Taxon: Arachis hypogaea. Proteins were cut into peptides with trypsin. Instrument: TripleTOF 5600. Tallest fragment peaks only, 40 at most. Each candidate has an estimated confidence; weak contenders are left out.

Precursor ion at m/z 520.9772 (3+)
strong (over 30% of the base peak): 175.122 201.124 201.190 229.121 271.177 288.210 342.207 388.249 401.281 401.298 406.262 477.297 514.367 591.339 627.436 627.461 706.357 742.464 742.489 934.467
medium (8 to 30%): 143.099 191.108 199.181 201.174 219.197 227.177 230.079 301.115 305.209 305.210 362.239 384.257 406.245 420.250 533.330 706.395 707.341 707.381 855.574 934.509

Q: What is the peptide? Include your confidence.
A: {"[+304.2054]-TANDLN[+0.9840]LLILR": "99%"}

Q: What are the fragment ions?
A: 706.357 b4 | 175.122 y1 | 742.489 y6 | 514.367 y4 | 401.281 y3 | 271.177 y2-NH3 | 477.297 b2 | 627.461 y5 | 406.262 b1 | 591.339 b3 | 934.467 b6 | 199.181 internal-LL-CO | 227.177 internal-LL | 305.210 intact tag | 855.574 y7 | 384.257 y3-NH3 | 230.079 internal-ND | 301.115 internal-AND

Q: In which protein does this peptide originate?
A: Arachin Ahy-2 (Q647H3), residues 385 to 395 (other genes whose proteins hold it: 5).

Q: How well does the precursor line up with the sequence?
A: By calculation the m/z is 520.9803, which means an error of -5.9 ppm.